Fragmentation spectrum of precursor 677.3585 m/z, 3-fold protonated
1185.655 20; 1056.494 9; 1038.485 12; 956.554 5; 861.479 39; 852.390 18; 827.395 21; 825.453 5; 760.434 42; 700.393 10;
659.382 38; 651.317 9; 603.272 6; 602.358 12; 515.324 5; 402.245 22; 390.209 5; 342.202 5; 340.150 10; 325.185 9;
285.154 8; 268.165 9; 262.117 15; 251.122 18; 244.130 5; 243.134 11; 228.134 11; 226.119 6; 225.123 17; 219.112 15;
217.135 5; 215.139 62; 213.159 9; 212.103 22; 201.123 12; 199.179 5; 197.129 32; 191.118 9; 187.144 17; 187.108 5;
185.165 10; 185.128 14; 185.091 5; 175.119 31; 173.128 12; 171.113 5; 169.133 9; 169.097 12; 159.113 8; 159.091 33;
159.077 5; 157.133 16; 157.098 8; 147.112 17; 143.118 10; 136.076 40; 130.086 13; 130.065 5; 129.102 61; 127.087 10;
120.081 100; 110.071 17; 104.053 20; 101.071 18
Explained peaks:
y1+ +R	175.119
y4+ +GLG	402.245
y5+ +L	515.324
y6+ +S	602.358
y7+ +G	659.382
y8+ +T	760.434
y9+ +T	861.479
y12+ +PNI	1185.655
b2+ +EL	243.134
b9+	1056.494
y10-H2O+	956.554
b2-H2O+	225.123
b3-H2O+	340.150
b7-H2O+	827.395
b9-H2O+	1038.485
a2+	215.139
internal GLG	228.134
internal LPN	325.185
immonium M	104.053
Candidate sequences:
1. ELDMDKLPNITTGSLGLGR 99%
Modified residues: none
Error: +1.1 ppm
Explained intensity: 37%
Bond coverage: 10 of 18
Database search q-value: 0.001
Precursor neutral mass: 2029.054 Da
Order not fixed by the main ion series: E1-L2, D3-L7, P8-N9, G16-G18

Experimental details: Species sampled: Prorocentrum donghaiense. Trypsin digestion, Strata-X C18 desalting, high-pH reversed-phase fractionation into 10 fractions, each analysed twice by nano-LC-MS/MS on a Q Exactive HF, data-dependent top-30 acquisition, label-free. Conditions of this sample: material: cells (field phytoplankton); setting: coastal sea, dinoflagellate bloom area; extract: tryptic peptides, high-pH reversed-phase fraction. Digestion was done with trypsin. Fragmentation was carried out by HCD, with Q Exactive HF as the instrument.